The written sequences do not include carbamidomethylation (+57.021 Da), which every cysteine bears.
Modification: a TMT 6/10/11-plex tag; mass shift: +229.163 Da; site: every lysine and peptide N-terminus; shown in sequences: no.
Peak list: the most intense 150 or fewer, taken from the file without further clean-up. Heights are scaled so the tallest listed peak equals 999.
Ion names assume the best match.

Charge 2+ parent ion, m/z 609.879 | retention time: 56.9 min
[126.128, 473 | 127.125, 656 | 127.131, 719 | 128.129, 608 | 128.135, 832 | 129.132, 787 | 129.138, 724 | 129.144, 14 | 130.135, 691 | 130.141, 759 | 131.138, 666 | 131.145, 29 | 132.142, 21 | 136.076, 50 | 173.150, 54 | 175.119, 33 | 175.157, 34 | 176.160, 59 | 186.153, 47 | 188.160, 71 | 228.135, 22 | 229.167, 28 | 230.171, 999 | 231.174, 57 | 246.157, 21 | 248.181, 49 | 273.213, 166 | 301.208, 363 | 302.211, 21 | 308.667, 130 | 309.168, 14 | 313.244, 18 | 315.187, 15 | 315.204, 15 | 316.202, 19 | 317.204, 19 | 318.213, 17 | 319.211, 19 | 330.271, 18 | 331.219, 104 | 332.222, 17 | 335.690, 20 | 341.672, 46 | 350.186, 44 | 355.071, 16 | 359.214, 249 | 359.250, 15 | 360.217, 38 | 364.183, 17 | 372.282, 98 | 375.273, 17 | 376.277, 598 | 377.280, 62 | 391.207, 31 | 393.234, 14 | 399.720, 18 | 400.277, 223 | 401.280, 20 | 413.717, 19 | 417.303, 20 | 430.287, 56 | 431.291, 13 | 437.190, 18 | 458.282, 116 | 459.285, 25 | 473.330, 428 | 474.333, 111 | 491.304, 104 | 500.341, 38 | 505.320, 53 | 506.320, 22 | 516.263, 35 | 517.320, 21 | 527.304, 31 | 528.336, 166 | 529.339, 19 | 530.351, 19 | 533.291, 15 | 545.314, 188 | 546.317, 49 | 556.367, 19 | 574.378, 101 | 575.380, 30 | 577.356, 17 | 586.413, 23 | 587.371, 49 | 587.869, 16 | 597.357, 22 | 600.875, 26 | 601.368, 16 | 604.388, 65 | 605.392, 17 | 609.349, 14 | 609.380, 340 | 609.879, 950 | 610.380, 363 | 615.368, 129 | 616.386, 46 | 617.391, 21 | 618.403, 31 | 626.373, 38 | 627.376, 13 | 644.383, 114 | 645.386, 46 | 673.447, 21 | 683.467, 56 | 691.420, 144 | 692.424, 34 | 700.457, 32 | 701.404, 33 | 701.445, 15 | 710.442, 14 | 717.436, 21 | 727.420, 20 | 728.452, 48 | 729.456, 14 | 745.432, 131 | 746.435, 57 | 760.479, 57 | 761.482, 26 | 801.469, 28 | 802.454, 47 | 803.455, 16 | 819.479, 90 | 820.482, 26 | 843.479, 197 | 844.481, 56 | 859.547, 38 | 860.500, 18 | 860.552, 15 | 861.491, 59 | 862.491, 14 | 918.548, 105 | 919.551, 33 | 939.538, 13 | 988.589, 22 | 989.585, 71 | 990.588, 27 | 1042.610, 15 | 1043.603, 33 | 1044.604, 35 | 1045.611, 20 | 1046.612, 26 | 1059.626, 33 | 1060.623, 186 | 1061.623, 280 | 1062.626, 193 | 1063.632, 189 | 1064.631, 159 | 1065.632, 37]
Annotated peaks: 376.277 y1 +K | 491.304 y2 +D | 604.388 y3 +L | 691.420 y4 +S | 819.479 y5 +Q | 918.548 y6 +V | 301.208 b1 +A | 400.277 b2 +V | 528.336 b3 +Q | 615.368 b4 +S | 728.452 b5 +L | 843.479 b6 +D | 359.250 y1-NH3 | 801.469 y5-H2O | 802.454 y5-NH3 | 597.357 b4-H2O | 710.442 b5-H2O | 273.213 a1 | 372.282 a2 | 500.341 a3 | 587.371 a4 | 700.457 a5 | 600.875 parent-H2O^2 | 601.368 parent-NH3^2 | 609.879 parent^2 | 230.171 tag ion | 126.128 reporter | 127.125 reporter | 127.131 reporter | 128.129 reporter | 128.135 reporter | 129.132 reporter | 129.138 reporter | 129.144 reporter | 130.135 reporter | 130.141 reporter | 131.138 reporter | 131.145 reporter | 132.142 reporter iso1 | 231.174 tag ion iso1 | 302.211 b1 iso1 | 377.280 y1 iso1 | 401.280 b2 iso1 | 529.339 b3 iso1 | 605.392 y3 iso1 | 610.380 parent^2 iso1 | 692.424 y4 iso1 | 729.456 b5 iso1 | 803.455 y5-NH3 iso1 | 820.482 y5 iso1 | 844.481 b6 iso1 | 919.551 y6 iso1
Proposed peptide: AVQSLDK
Certainty: 99%
PTMs: only the fixed ones | Bonds covered: 6 of 6 | Protein match: Actin-related protein 2/3 complex subunit 5 (Arpc5, Q9CPW4) | Order taken from the database: none

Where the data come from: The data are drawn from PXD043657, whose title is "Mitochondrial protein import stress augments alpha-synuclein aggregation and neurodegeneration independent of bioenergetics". Sampled organism(s): Mus musculus. Experimental condition: material: spinal cord, Triton X-100 insoluble fraction; extract: 0.5% Triton X-100 insoluble fraction. Proteins were proteolysed with trypsin. Instrument: Orbitrap Fusion Lumos.